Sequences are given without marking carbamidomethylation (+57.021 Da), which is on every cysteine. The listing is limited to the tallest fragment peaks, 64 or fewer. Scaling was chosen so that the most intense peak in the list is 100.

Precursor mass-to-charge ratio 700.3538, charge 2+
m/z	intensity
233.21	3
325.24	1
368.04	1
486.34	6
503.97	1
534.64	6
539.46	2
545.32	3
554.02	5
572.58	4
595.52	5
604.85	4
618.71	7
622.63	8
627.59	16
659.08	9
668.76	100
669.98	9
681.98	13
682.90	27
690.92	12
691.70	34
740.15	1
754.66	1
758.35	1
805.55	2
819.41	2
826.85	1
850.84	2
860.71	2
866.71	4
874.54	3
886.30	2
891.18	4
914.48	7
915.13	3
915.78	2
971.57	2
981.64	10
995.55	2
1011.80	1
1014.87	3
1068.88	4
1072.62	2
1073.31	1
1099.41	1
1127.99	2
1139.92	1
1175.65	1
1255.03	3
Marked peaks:
- y4, 486.34
- y7, 866.71
- y8, 981.64
- y9, 1068.88
- b8, 914.48
- a2, 233.21
- p-H2O^2, 691.70
Hits:
#1 M[+15.9949]IASDSHRPE[+14.0157]VK: probable, 85%
Formula: C58H98N18O20S; Theoretical neutral mass: 1398.6925 Da; Error: +0.4 ppm; Explained intensity: 19%; From protein: Bcl-2-associated transcription factor 1 (BCLAF1, Q9NYF8); Species: Homo sapiens; Neutral mass: 1398.693 Da

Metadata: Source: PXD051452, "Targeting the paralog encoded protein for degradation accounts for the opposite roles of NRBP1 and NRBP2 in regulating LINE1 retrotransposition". The sample was taken from Homo sapiens. Experimental condition: strain: MCF-7; material: cells; extract: immunoprecipitate, in-gel trypsin digest. Proteins were cut into peptides with trypsin. The fragment scans are low resolution (about ±0.5 m/z).